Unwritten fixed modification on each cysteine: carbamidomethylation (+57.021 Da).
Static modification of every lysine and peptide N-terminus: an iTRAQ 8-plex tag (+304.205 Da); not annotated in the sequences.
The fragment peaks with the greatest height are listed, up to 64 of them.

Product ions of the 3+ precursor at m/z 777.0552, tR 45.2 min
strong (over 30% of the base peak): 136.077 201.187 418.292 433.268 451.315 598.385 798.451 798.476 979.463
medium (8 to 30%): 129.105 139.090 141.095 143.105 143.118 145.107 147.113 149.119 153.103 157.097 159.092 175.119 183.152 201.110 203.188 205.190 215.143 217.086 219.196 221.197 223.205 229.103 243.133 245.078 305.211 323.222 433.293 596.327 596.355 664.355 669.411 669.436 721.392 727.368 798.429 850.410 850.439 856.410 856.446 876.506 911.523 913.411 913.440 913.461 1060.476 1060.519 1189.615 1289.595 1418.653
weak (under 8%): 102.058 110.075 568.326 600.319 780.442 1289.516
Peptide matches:
#1 QYMEGFNDELEAFK	0.99
PTMs: only the fixed ones
Formula: C91[13C]14H157N23[15N]2O32S
Monoisotopic mass: 2328.1558 Da
Share of listed intensity explained: 37%
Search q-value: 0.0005
Measured neutral mass: 2328.144 Da
Residues the ladder does not order: N7-D8, E9-L10
Assignments: 136.077 = imm. Y, 305.211 = cleaved tag, 433.268 = b1, 451.315 = y1, 568.326 = a2, 596.327 = b2, 598.385 = y2, 669.411 = y3, 727.368 = b3, 780.442 = y4-H2O, 798.476 = y4, 856.410 = b4, 913.440 = b5, 1060.519 = b6, 1289.595 = b8

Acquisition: Organism of origin: Felis catus. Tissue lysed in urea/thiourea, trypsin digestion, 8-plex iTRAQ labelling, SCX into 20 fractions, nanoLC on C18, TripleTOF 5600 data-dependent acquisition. Conditions of this sample: time: 7 days post-infection. Proteins were subjected to digestion with trypsin. The instrument was TripleTOF 5600.